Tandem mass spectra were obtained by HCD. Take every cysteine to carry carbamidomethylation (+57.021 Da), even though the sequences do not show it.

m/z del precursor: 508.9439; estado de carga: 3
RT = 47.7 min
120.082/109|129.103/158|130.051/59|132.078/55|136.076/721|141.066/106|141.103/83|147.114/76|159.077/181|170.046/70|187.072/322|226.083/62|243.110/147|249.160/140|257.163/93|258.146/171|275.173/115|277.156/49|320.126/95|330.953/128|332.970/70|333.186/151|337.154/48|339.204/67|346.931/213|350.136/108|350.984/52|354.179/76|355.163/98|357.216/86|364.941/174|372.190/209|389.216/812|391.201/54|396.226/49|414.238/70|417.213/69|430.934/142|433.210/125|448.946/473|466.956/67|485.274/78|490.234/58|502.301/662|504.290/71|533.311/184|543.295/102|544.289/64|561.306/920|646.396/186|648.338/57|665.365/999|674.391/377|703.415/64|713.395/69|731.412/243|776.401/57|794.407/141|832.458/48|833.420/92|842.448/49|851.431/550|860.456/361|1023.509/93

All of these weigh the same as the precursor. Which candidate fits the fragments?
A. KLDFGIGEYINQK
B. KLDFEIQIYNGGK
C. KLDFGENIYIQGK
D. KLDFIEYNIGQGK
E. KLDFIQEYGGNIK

Answer: A

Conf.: 0.99
Ion assignments: 120.082 imm. F; 129.103 y1-H2O; 136.076 imm. Y; 147.114 y1; 159.077 internal-GE-CO; 187.072 internal-GE; 243.110 internal-NQ; 249.160 internal-YI-CO; 257.163 y2-H2O; 258.146 y2-NH3; 275.173 y2; 277.156 internal-YI; 320.126 internal-DFG; 333.186 y5++; 339.204 b3-H2O; 350.136 internal-GEY; 357.216 b3; 372.190 y3-NH3; 389.216 y3; 391.201 internal-YIN; 417.213 y7-H2O++; 433.210 internal-LDFG; 485.274 y4-NH3; 502.301 y4; 533.311 a5; 543.295 b5-H2O; 561.306 b5; 646.396 a6; 648.338 y5-NH3; 665.365 y5; 674.391 b6; 703.415 a7; 713.395 b7-H2O; 731.412 b7; 776.401 y6-H2O; 794.407 y6; 832.458 a8; 833.420 y7-H2O; 842.448 b8-H2O; 851.431 y7; 860.456 b8